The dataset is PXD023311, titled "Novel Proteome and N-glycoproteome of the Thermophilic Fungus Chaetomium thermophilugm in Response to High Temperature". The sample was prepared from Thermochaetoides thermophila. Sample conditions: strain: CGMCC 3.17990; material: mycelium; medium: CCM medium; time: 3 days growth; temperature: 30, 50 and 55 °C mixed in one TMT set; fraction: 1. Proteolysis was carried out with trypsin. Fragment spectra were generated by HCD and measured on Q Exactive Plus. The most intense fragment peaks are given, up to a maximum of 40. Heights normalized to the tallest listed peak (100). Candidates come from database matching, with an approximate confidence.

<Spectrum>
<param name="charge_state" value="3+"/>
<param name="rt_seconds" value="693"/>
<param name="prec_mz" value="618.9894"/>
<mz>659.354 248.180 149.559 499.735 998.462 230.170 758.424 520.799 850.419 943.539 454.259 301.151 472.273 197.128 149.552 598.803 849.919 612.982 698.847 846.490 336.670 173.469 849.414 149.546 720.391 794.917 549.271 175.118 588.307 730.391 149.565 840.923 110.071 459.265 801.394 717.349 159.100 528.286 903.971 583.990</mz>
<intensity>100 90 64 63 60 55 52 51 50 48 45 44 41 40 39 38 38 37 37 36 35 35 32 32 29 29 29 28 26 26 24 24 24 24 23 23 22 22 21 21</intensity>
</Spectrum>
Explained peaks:
y1 175.12
whole tag 230.17
y4 459.27
y5 588.31
prec-H2O^3+ 612.98
y6 659.35
y7 730.39
Sequences that fit:
1. [+229.1629]-GSLTM[+15.9949]LGYGAAELNGR: 90%
Mods: a TMT 6/10/11-plex tag on the N-terminus and oxidation on M5 | Calculated monoisotopic mass: 1853.9508 Da | Precursor mass error: -2.4 ppm | Protein: AAA+ ATPase domain-containing protein (CTHT_0001250, G0RZ07) | Neutral mass: 1853.946 Da | Stretches of unproven order: G1-G9, L13-G15